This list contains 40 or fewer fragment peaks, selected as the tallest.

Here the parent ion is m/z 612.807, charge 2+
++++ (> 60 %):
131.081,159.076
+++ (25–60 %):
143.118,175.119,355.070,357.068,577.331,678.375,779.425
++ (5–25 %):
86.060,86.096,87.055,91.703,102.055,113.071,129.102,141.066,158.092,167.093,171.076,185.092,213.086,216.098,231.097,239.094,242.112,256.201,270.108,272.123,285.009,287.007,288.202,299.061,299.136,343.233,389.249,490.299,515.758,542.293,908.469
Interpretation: SAGTETTSTTLR
Chance of being right: 99%
Intensity explained: 61%
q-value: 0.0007
Observed mass: 1223.599 Da
Specificity: one end was not made by the enzyme
Order taken from the database: S1-A2
Matched peaks:
* 86.096 = imm(L/I)
* 102.055 = imm(E)
* 131.081 = a2
* 141.066 = b2-H2O
* 158.092 = y1-NH3
* 159.076 = b2
* 175.119 = y1
* 213.086 = int TE-H2O
* 216.098 = b3
* 231.097 = int TE
* 288.202 = y2
* 299.136 = b4-H2O
* 389.249 = y3
* 490.299 = y4
* 577.331 = y5
* 678.375 = y6
* 779.425 = y7
* 908.469 = y8

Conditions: Proteolysis: trypsin. Frag. method: HCD.